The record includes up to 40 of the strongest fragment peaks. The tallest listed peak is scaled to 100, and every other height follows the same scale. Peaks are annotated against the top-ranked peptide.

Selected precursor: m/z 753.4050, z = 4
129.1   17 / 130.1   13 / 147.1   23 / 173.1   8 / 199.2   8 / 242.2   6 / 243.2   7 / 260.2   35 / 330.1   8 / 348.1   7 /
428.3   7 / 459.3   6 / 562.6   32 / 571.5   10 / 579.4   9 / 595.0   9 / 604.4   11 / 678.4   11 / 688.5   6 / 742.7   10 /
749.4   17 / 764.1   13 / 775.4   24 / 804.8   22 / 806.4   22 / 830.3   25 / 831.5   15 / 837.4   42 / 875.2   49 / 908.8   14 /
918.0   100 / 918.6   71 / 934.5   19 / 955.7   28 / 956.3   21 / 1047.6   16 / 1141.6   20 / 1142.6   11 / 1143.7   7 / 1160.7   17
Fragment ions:
- 147.1: y1
- 260.2: y2
- 688.5: y6
- 595.0: y10++
- 562.6: b9++
- 775.4: b20+++
- 837.4: b22+++
- 875.2: b23+++
- 918.0: b24+++
- 955.7: b25+++
- 129.1: y1-H2O
- 242.2: y2-H2O
- 243.2: y2-NH3
Potential peptides:
1. LALWDRRPDTTAPLTDRQTDSVLELK	fairly high
PTMs: none; Calculated mass: 3009.5883 Da; Mass error: +0.8 ppm; Explained intensity: 47%; Bond coverage: 7 of 25; Species: Homo sapiens; Measured neutral mass: 3009.591 Da

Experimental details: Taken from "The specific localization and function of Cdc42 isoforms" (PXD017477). Source organism: Homo sapiens. Sample conditions: strain: HEK; material: cell lysate; extract: GFP-Trap immunoprecipitation, on-bead trypsin/LysC digest; time: 2 days after transfection. Protein cleavage by trypsin. Instrument = Orbitrap Fusion; fragmentation = HCD. Fragment m/z values are accurate only to about 0.5.